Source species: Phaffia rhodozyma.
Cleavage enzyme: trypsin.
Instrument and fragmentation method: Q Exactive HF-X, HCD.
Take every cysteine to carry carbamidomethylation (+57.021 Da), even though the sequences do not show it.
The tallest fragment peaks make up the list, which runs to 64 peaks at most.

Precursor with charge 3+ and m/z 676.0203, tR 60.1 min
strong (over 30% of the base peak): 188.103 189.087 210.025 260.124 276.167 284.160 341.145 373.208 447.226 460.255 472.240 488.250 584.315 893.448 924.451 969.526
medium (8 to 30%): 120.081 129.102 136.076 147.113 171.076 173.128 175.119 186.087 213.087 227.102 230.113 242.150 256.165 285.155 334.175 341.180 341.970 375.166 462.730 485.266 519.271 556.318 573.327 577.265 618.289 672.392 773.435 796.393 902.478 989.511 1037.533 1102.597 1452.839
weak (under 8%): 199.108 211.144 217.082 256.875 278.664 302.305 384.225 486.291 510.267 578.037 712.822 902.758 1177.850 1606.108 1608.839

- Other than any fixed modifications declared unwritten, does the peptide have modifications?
  Modifications to report: none.

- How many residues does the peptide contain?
  The peptide has 18 residues.

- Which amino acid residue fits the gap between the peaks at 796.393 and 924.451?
  Between the peaks lies a gap of 128.058, matching glutamine (Q), for which the residue mass is 128.059.

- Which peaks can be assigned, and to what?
  147.113 -> y(1) +K | 373.208 -> y(3) +PE | 486.291 -> y(4) +I | 573.327 -> y(5) +S | 672.392 -> y(6) +V | 773.435 -> y(7) +T | 902.478 -> y(8) +E | 989.511 -> y(9) +S | 1102.597 -> y(10) +L | 584.315 -> b(5) | 796.393 -> b(7) +PD | 924.451 -> b(8) +Q | 462.730 -> b(8) 2+ | 1037.533 -> b(9) +L | 519.271 -> b(9) 2+ | 129.102 -> y(1)-H2O | 510.267 -> b(9)-H2O 2+ | 556.318 -> a(5) | 341.145 -> internal-QPD

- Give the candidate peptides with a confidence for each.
  - TRTPQPDQLSETVSIPEK - 0.99

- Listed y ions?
  y1, y3, y4, y5, y6, y7, y8, y9 and y10.

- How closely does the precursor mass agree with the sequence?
  Against the calculated m/z of 676.0199, the error is +0.6 ppm.

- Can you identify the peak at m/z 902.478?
  mz=902.478; ion=y(8); description=the last 8 residues (ETVSIPEK), charge 1+

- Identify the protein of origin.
  Vigilin (A0A0F7SKU2), residues 1114 to 1131.